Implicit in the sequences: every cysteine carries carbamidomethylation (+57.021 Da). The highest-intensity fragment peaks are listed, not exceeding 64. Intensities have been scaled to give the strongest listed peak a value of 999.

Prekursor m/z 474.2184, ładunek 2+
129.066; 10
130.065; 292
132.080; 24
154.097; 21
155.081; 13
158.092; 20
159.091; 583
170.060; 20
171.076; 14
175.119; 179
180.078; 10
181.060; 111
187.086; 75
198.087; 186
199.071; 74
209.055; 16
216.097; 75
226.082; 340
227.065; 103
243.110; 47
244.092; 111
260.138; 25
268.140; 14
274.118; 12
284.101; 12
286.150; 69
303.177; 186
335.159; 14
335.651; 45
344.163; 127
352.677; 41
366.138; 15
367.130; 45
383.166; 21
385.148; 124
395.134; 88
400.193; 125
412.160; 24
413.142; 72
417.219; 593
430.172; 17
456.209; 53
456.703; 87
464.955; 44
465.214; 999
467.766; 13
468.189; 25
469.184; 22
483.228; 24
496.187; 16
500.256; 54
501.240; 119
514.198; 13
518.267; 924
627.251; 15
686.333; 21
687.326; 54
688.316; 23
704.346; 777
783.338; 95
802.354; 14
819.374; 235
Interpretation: QDWTNQR [99%]
PTMs: none
Formula: C39H58N14O14
Monoisotopic mass: 946.4257 Da
Error: -3.6 ppm
Bonds covered: 6 of 6
Organism: Homo sapiens
Labelled peaks: 175.12 y1, 303.18 y2, 417.22 y3, 518.27 y4, 704.35 y5, 352.68 y5++, 819.37 y6, 244.09 b2, 430.17 b3, 158.09 y1-NH3, 286.15 y2-NH3, 400.19 y3-NH3, 500.26 y4-H2O, 501.24 y4-NH3, 686.33 y5-H2O, 687.33 y5-NH3, 344.16 y5-NH3++, 802.35 y6-NH3, 226.08 b2-H2O, 227.07 b2-NH3, 412.16 b3-H2O, 413.14 b3-NH3, 514.20 b4-NH3, 627.25 b5-H2O, 216.10 a2, 465.21 parent-H2O++, 243.11 internal-NQ, 159.09 W immonium

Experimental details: Material from Homo sapiens was analysed. Digest: trypsin. For these spectra the fragmentation method was HCD.